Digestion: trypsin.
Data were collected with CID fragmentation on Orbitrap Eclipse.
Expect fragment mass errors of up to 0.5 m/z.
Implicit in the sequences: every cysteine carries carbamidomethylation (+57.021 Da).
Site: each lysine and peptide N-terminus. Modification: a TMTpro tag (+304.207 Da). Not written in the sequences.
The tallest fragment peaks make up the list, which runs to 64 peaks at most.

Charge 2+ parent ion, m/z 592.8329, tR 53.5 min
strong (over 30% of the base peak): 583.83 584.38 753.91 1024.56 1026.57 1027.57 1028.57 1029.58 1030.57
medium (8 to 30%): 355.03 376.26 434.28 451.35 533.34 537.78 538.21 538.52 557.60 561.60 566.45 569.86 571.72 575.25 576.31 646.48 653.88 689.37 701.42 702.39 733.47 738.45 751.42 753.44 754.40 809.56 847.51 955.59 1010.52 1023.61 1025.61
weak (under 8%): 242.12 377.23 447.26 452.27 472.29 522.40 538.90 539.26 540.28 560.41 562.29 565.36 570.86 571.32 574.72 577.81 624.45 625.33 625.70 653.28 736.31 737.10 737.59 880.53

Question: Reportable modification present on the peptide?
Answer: No, none to report.

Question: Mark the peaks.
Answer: y3 +NYR 452.27; y6 +VLS 751.42; y6 2+ 376.26; b1 +E 434.28; b2 +V 533.34; b3 +L 646.48; b4 +S 733.47; b5 +N 847.51; b6 +Y 1010.52; p-H2O 2+ 583.83

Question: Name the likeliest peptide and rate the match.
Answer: EVLSNYR
ID confidence: near certain, 98%

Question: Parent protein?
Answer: RelA/SpoT domain protein (KY5_6240, A0A291QI73), residues 36 to 42; number of other genes with the same peptide: 1.